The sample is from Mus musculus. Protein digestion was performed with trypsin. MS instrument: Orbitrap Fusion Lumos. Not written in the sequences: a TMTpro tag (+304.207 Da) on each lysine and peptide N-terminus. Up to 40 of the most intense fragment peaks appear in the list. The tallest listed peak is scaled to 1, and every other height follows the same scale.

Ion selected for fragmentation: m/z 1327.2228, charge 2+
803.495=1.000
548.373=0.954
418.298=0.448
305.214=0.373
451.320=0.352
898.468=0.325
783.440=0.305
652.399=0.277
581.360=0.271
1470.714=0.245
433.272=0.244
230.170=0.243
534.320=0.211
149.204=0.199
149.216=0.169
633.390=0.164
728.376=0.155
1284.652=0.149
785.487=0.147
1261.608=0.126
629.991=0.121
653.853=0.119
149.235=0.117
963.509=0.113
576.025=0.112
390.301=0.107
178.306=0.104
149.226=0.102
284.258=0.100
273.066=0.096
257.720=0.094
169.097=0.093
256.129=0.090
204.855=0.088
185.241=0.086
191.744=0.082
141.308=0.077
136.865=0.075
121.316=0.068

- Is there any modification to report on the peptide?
  Yes, the peptide is modified: deamidation on N5.

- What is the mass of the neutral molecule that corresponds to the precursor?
  2652.431 Da, obtained as 2 × (m/z − 1.00728).

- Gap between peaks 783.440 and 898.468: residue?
  The distance between the peaks is 115.028, which fits the residue mass of asparagine (N) with deamidation, 115.027.

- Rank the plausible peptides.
  #1 IYAMN(+0.98)SEGLGEPALVPGTPK (almost certain, 99%)

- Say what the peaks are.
  internal PA at 169.097 | internal PGT at 256.129 | intact tag at 305.214 | a1 at 390.301 | b1 at 418.298 | y1 at 451.320 | y2 at 548.373 | b2 at 581.360 | b3 at 652.399 | b4 at 783.440 | y5-H2O at 785.487 | y5 at 803.495 | b5 at 898.468 | b9 at 1284.652 | b11 at 1470.714

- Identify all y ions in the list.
  y1, y2 and y5.

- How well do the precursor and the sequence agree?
  Theoretical m/z 1327.2238; mass error -0.7 ppm.

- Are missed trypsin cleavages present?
  No site was missed.

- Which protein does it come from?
  Titin (Ttn, A2ASS6), residues 23620 to 23639.